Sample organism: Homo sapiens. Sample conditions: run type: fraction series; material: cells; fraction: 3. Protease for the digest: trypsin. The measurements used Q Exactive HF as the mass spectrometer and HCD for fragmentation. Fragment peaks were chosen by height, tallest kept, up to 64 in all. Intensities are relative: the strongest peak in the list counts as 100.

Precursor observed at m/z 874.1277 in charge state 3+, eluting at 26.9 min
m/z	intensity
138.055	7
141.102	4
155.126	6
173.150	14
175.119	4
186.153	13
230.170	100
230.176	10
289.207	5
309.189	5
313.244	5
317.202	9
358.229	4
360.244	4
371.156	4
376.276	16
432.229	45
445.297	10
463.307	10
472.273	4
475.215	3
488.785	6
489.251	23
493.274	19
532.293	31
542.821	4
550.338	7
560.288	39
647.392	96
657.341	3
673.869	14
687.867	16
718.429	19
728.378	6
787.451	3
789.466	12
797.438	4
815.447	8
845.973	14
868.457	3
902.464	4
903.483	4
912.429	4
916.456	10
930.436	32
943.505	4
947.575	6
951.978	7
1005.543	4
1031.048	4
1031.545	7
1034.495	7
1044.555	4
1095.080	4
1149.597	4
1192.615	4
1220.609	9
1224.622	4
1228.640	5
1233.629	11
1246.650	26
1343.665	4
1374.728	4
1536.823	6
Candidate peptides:
  [+229.1629]-SDGAPASDSK[+229.1629]PGSSEAAPSSK[+229.1629], very strong
Modifications: a TMT 6/10/11-plex tag on the N-terminus, a TMT 6/10/11-plex tag on K10 and a TMT 6/10/11-plex tag on K21
Molecular formula: C101[13C]12H185N26[15N]3O41
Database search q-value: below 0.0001
Protein: Brain acid soluble protein 1 (BASP1, P80723)
Location: 164-184
Organism: Homo sapiens
Measured neutral mass: 2619.361 Da
Ion assignments:
230.170  cleaved tag
647.392  y4
432.229  b2
560.288  b4
930.436  b8
532.293  a4
1246.650  y11
489.251  b3
718.429  y5
687.867  b10++
376.276  y1
845.973  y13++
789.466  y6
445.297  y2-H2O
463.307  y2
916.456  b15++
317.202  b1
815.447  int(PASDSK[+229.1629])
1031.545  y17++ isotope
951.978  b16++
550.338  y3
728.378  b6
289.207  a1
1228.640  y11-H2O
1005.543  y8
912.429  b8-H2O
1095.080  y19++
1031.048  y17++
903.483  y14++
1374.728  b10
371.156  int(PASD)
1149.597  y10
868.457  prec-NH3+++
657.341  b5